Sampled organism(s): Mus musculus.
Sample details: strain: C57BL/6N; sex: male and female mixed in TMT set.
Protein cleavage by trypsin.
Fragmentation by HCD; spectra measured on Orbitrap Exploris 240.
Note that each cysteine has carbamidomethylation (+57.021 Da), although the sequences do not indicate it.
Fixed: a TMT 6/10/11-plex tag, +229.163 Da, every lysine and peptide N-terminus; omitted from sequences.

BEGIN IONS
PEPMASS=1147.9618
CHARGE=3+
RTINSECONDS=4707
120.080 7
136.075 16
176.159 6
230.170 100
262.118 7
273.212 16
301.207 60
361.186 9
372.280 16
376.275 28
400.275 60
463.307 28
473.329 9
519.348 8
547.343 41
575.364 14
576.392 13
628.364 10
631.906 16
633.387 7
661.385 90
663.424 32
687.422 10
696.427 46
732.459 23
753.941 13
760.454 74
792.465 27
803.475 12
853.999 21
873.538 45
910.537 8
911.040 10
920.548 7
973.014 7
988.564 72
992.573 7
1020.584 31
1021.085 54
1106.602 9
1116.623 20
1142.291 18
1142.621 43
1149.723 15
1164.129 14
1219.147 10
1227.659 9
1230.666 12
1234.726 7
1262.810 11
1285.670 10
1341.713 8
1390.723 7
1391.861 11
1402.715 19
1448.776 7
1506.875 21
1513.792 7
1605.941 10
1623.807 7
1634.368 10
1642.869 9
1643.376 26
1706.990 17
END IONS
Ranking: {"AVFNVLDQNGDGYITVDELKESLSK": "very high, 99%"}
PTMs: only the fixed ones | Formula: C145[13C]12H252N33[15N]3O49 | Monoisotopic mass: 3440.8648 Da | Mass error: -0.3 ppm | Intensity explained: 88% | Bond coverage: 22 of 24 | Measured neutral mass: 3440.864 Da
Ion assignments:
y1	376.275
y2	463.307
y3	576.392
y4	663.424
y5	792.465
y6	1149.723
y6(2+)	575.364
y7	1262.810
y7(2+)	631.906
y8(2+)	696.427
y9	1506.875
y9(2+)	753.941
y10	1605.941
y10(2+)	803.475
y11	1706.990
y11(2+)	853.999
y12(2+)	910.537
y14(2+)	1020.584
y16(2+)	1106.602
y18(2+)	1227.659
y20(2+)	1341.713
b1	301.207
b2	400.275
b3	547.343
b4	661.385
b5	760.454
b6	873.538
b7	988.564
b8	1116.623
b9	1230.666
b11	1402.715
y8-H2O(2+)	687.422
y18-NH3(2+)	1219.147
a1	273.212
a2	372.280
a3	519.348
a4	633.387
a5	732.459
precursor-NH3(3+)	1142.291
internal FN	262.118
internal VFN	361.186
immonium F	120.080
immonium Y	136.075
cleaved tag	230.170
y12(2+) iso1	911.040
y14(2+) iso1	1021.085
precursor-NH3(3+) iso1	1142.621